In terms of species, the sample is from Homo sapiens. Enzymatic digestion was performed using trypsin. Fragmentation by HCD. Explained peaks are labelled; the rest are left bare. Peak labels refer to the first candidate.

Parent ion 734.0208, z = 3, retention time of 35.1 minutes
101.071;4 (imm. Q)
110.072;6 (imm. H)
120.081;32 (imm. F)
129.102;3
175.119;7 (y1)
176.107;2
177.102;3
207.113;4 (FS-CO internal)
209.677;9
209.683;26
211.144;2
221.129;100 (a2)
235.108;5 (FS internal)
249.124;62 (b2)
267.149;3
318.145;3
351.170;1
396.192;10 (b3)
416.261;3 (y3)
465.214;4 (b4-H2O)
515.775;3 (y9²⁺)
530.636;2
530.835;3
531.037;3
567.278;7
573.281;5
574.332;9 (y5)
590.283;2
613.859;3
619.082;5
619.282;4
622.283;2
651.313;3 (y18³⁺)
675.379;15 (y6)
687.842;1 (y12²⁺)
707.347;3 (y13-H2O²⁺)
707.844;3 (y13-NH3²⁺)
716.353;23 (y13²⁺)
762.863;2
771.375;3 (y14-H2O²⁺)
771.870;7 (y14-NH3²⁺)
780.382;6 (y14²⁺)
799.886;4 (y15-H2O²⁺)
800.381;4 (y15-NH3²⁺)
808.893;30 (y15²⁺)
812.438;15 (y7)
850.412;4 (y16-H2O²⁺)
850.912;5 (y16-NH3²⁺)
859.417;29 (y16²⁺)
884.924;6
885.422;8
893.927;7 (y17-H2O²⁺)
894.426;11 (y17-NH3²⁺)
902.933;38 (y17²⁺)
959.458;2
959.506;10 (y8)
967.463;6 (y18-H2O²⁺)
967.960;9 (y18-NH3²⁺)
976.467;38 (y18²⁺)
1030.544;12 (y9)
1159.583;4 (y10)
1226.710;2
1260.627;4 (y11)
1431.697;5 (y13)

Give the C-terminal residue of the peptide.
Arginine, R.

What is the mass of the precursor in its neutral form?
From (m/z − 1.00728) × 3 we get 2199.041 Da.

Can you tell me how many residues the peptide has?
Residues: 20.

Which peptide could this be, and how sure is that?
TFFSTGQGNTEAFHTGTLQR
Conf.: high